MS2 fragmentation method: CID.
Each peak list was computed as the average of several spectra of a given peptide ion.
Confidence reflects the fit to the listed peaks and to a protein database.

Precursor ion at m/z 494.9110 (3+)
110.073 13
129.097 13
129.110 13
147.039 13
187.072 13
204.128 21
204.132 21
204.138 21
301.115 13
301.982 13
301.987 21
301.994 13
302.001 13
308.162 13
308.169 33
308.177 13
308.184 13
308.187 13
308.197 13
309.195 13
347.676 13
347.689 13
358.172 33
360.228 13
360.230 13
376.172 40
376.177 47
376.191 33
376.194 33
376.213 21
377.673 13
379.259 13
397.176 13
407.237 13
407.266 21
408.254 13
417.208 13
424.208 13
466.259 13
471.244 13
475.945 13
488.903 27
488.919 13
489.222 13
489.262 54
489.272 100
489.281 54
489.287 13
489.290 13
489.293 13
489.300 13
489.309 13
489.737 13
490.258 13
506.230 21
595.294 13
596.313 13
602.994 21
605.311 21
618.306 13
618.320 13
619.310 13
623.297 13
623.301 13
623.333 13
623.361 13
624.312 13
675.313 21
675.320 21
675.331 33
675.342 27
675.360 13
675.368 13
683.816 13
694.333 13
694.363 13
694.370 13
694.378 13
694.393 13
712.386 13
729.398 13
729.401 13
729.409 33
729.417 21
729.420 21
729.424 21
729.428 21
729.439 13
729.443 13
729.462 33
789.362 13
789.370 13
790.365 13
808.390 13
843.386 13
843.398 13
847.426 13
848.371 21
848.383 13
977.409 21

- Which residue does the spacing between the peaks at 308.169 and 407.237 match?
  Gap of 99.068 observed, consistent with residue mass 99.068 for valine (V).

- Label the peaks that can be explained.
  204.13 (y2) | 376.18 (y4) | 489.26 (y5) | 618.31 (y6) | 675.33 (y7) | 789.37 (y8) | 308.17 (b3) | 407.24 (b4) | 623.30 (b6) | 347.68 (b7++) | 808.39 (b8) | 358.17 (y4-H2O) | 843.39 (y9-NH3) | 683.82 (y14-NH3++) | 848.38 (b9-NH3) | 424.21 (b9-H2O++) | 488.90 (parent-H2O+++) | 301.12 (internal NGE) | 110.07 (imm(H)) | 790.37 (y8 M+1)

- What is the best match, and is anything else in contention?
  * VAHVSEANGELGDGK - high